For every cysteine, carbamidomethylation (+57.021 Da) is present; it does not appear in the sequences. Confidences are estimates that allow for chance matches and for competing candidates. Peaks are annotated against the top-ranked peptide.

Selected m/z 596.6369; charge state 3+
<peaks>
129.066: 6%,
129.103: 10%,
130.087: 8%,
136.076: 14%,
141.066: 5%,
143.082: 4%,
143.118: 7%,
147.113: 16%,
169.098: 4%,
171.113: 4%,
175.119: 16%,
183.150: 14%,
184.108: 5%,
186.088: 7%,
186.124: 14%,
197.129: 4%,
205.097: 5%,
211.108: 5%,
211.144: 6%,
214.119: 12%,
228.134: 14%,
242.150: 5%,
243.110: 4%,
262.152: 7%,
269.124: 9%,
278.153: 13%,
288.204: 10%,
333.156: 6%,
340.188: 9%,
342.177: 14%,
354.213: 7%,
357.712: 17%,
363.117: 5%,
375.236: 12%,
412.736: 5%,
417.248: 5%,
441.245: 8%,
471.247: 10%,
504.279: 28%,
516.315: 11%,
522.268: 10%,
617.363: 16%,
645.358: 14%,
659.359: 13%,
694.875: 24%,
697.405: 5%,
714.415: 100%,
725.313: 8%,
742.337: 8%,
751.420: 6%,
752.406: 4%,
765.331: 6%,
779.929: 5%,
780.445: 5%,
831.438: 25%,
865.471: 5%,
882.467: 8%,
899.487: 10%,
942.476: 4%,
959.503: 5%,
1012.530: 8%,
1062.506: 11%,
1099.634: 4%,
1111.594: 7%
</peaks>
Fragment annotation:
714.415,y6+
504.279,y4+
357.712,y6++
617.363,y5+
175.119,y1+
183.150,PI-CO internal
228.134,b2+
186.124,NV-CO internal
342.177,b3+
375.236,y3+
214.119,NV internal
340.188,PIE internal
882.467,y8-NH3+
742.337,b7+
725.313,b7-NH3+
441.245,b4+
186.088,GQ internal
262.152,y2+
333.156,FGQ internal
211.144,PI internal
205.097,FG internal
412.736,y7-H2O++
211.108,b2-NH3+
243.110,QN internal
Candidate: VQNVGDEFGQPIEISR (prob. 99%)
Mods: none; Formula: C77H122N22O27; Theoretical neutral mass: 1786.8850 Da; Precursor mass error: +2.2 ppm; Bond coverage: 10 of 15; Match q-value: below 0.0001; Neutral mass: 1786.889 Da; Order not fixed by the main ion series: V1-Q2, G5-E7, F8-Q10

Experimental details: Enzymatic digestion was performed using trypsin. How were the ions fragmented? By HCD.